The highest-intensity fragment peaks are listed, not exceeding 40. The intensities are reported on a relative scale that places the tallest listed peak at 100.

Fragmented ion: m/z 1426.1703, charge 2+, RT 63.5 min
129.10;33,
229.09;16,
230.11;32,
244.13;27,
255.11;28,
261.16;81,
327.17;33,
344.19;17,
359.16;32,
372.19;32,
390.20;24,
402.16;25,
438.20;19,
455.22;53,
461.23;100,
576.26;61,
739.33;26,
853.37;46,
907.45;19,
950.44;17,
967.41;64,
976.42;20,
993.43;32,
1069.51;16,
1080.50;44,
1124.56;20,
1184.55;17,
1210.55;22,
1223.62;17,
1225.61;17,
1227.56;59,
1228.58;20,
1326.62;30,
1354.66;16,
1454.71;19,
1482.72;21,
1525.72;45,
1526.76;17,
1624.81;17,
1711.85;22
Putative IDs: {"[+43.0058]-TQEPTQQHFSVAQVFLNNYDAENK": "99%"}
PTMs: carbamylation on the N-terminus | Mass error: +1.8 ppm | Matched intensity: 80% | Backbone bonds with an ion: 15 of 23 | Protein: Myeloblastin (PRTN3, P24158) | Protein positions: 92-115 | Organism: Homo sapiens | Measured neutral mass: 2850.326 Da | Order taken from the database: T1-E3, P4-H8, V14-F15, N23-K24
Fragment ions: {"y2": 261.16, "y3": 390.20, "y4": 461.23, "y5": 576.26, "y6": 739.33, "y7": 853.37, "y8": 967.41, "y9": 1080.50, "y12": 1454.71, "y14": 1624.81, "y15": 1711.85, "y21++": 1225.61, "b3": 402.16, "b8": 993.43, "b10": 1227.56, "b11": 1326.62, "b13": 1525.72, "y1-H2O": 129.10, "y2-NH3": 244.13, "y3-H2O": 372.19, "y10-NH3": 1210.55, "b2-H2O": 255.11, "b8-NH3": 976.42, "internal NN": 229.09, "internal TQ": 230.11, "internal PTQ": 327.17, "internal PTQQ": 455.22}

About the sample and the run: Species of origin: Homo sapiens. The sample: clinical group: histologically normal; time: adult; material: monocytes; extract: basic reversed-phase peptide fractionation; method: basic reversed-phase fractionation, LTQ Orbitrap Elite; fraction: 23. Protein digestion was performed with trypsin. Tandem mass spectra were obtained by HCD.